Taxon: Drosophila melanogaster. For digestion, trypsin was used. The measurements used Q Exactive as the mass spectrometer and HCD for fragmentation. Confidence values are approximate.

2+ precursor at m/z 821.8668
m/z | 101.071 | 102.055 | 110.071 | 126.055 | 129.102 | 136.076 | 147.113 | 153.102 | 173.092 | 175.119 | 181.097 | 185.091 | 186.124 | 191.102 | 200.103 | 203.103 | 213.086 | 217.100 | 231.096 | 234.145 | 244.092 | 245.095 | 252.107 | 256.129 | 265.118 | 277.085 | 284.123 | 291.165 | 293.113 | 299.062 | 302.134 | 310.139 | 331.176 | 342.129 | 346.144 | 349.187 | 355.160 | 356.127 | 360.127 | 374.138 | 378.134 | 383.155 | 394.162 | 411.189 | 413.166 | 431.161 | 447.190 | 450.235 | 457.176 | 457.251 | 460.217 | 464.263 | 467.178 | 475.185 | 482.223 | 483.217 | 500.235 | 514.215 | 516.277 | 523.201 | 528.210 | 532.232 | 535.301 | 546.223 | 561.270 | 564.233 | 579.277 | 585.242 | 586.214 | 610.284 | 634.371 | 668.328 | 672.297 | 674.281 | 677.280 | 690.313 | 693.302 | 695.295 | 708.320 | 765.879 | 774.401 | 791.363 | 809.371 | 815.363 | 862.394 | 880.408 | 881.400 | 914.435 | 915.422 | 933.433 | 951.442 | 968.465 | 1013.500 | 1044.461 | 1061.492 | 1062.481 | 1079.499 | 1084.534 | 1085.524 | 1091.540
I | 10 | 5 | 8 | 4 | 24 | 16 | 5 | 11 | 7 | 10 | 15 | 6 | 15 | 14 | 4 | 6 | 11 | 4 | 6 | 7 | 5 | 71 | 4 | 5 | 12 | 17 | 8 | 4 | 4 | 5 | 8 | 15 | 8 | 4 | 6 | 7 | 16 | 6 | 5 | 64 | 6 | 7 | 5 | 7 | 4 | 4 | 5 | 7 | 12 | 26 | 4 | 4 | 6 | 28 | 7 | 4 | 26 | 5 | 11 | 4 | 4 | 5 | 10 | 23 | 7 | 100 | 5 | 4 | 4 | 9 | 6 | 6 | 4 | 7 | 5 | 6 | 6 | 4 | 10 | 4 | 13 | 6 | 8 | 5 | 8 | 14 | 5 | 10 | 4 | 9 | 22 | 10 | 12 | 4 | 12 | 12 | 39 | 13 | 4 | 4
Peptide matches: {"GKYTEETAAQPM[Oxidation]ETA": 0.99}
Formula: C68H107N17O28S; Precursor mass error: -0.1 ppm; Intensity explained: 49%; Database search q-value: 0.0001; From protein: GEO07453p1 (RpL26, Q9VVU2); Protein's organism: Drosophila melanogaster
Annotation:
m/z 191.102: y2+
m/z 467.178: y4+
m/z 564.233: y5+
m/z 186.124: b2+
m/z 349.187: b3+
m/z 450.235: b4+
m/z 579.277: b5+
m/z 708.320: b6+
m/z 809.371: b7+
m/z 880.408: b8+
m/z 951.442: b9+
m/z 1079.499: b10+
m/z 173.092: y2-H2O+
m/z 302.134: y3-H2O+
m/z 500.235: y5-CH4SO+
m/z 546.223: y5-H2O+
m/z 674.281: y6-H2O+
m/z 331.176: b3-H2O+
m/z 561.270: b5-H2O+
m/z 690.313: b6-H2O+
m/z 791.363: b7-H2O+
m/z 862.394: b8-H2O+
m/z 933.433: b9-H2O+
m/z 1061.492: b10-H2O+
m/z 1062.481: b10-NH3+
m/z 356.127: internal PM[Oxidation]E-H2O
m/z 374.138: internal PM[Oxidation]E
m/z 378.134: internal M[Oxidation]ET
m/z 394.162: internal YTE
m/z 475.185: internal PM[Oxidation]ET
m/z 523.201: internal YTEE
m/z 101.071: imm. Q
m/z 102.055: imm. E
m/z 136.076: imm. Y